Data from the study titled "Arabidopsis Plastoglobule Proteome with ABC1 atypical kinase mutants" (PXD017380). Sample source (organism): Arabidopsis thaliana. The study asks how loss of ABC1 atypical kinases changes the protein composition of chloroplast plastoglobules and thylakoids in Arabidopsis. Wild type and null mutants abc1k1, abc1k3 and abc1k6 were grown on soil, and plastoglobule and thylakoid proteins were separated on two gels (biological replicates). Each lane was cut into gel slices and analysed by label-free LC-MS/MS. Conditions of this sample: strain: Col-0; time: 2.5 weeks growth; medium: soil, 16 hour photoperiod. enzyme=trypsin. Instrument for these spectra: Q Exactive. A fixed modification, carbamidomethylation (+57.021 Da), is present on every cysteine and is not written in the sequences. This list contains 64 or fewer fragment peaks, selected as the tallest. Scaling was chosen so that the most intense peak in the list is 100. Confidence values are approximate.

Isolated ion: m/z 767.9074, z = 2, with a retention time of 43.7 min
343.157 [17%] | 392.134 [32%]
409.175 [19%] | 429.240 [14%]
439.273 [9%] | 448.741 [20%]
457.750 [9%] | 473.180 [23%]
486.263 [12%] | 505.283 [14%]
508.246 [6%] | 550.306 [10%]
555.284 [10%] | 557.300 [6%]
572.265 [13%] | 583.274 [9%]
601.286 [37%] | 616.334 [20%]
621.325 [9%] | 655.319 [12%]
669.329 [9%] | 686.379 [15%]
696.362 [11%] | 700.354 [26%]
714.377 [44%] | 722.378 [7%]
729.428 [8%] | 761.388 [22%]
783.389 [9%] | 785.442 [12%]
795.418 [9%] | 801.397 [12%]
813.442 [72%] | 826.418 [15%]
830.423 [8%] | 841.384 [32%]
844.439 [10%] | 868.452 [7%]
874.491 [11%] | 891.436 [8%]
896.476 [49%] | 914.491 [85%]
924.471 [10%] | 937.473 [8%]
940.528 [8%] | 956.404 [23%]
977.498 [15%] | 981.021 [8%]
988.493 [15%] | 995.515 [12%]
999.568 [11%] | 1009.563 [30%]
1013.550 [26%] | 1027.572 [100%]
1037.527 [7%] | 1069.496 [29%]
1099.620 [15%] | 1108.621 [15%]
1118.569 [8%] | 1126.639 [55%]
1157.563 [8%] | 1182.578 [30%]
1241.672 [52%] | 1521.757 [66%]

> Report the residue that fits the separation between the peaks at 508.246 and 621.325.
The observed gap, 113.079, agrees with the residue mass of leucine or isoleucine (L/I), 113.084.

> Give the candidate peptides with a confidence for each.
IKDEDIVTLVDQF - firm

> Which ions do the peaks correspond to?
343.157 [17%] ? | 392.134 [32%] ?
409.175 [19%] y3 | 429.240 [14%] internal-DIVT
439.273 [9%] ? | 448.741 [20%] b8-18(2+)
457.750 [9%] b8(2+) | 473.180 [23%] ?
486.263 [12%] b4 | 505.283 [14%] b9-18(2+)
508.246 [6%] y4 | 550.306 [10%] ?
555.284 [10%] ? | 557.300 [6%] ?
572.265 [13%] ? | 583.274 [9%] b5-18
601.286 [37%] b5 | 616.334 [20%] ?
621.325 [9%] y5 | 655.319 [12%] ?
669.329 [9%] ? | 686.379 [15%] a6
696.362 [11%] b6-18 | 700.354 [26%] ?
714.377 [44%] b6 | 722.378 [7%] y6
729.428 [8%] ? | 761.388 [22%] ?
783.389 [9%] ? | 785.442 [12%] a7
795.418 [9%] b7-18 | 801.397 [12%] ?
813.442 [72%] b7 | 826.418 [15%] ?
830.423 [8%] ? | 841.384 [32%] ?
844.439 [10%] ? | 868.452 [7%] ?
874.491 [11%] ? | 891.436 [8%] ?
896.476 [49%] b8-18 | 914.491 [85%] b8
924.471 [10%] ? | 937.473 [8%] ?
940.528 [8%] ? | 956.404 [23%] ?
977.498 [15%] ? | 981.021 [8%] ?
988.493 [15%] ? | 995.515 [12%] ?
999.568 [11%] ? | 1009.563 [30%] b9-18
1013.550 [26%] ? | 1027.572 [100%] b9
1037.527 [7%] ? | 1069.496 [29%] ?
1099.620 [15%] ? | 1108.621 [15%] b10-18
1118.569 [8%] ? | 1126.639 [55%] b10
1157.563 [8%] ? | 1182.578 [30%] ?
1241.672 [52%] b11 | 1521.757 [66%] ?

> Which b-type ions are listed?
b4, b5, b6, b7, b8, b9, b10 and b11.

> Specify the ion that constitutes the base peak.
The peak at m/z 1027.572 is assigned to b9, which represents the first 9 residues (IKDEDIVTL), charge 1+.